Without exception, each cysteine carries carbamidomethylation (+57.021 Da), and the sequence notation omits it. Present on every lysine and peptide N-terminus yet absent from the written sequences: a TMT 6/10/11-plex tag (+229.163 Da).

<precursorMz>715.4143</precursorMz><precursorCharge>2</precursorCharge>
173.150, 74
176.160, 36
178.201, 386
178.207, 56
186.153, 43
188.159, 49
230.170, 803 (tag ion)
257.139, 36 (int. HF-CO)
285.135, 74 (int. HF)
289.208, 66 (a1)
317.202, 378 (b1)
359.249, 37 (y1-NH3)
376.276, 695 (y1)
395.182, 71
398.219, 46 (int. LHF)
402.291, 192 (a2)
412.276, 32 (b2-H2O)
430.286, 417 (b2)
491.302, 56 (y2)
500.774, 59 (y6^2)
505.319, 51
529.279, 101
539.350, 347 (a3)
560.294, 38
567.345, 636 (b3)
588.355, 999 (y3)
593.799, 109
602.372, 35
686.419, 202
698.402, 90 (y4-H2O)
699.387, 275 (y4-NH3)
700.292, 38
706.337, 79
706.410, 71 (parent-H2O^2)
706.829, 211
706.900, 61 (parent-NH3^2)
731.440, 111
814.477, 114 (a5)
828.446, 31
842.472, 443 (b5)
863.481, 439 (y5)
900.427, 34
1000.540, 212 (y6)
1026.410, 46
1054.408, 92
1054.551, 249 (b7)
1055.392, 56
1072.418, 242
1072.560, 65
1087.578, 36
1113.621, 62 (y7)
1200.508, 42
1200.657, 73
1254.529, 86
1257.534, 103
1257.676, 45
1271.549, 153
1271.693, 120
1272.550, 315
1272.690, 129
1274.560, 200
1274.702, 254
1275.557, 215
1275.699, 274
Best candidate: SLHFQPDK, probability 99%
Chemical formula: C60[13C]8H106N14[15N]2O17
Monoisotopic mass: 1428.8131 Da
Matched intensity: 62%
Bond coverage: 6 of 7
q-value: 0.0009
Species: Mus musculus
Neutral mass: 1428.814 Da
Stretches of unproven order: F4-Q5

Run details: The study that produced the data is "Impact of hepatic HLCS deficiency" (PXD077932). This sample is of Mus musculus origin. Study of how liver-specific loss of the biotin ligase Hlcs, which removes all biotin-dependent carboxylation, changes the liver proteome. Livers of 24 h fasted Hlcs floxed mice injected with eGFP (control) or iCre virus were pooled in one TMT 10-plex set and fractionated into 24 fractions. The sample: run type: fraction series; material: liver; genotype: Hlcs floxed; time: 24 h fasted; tmt mix: eGFP-injected control and iCre-injected Hlcs liver knockout; fraction: 7. The digestion used trypsin. How were the spectra acquired? On Orbitrap Fusion Lumos, using HCD.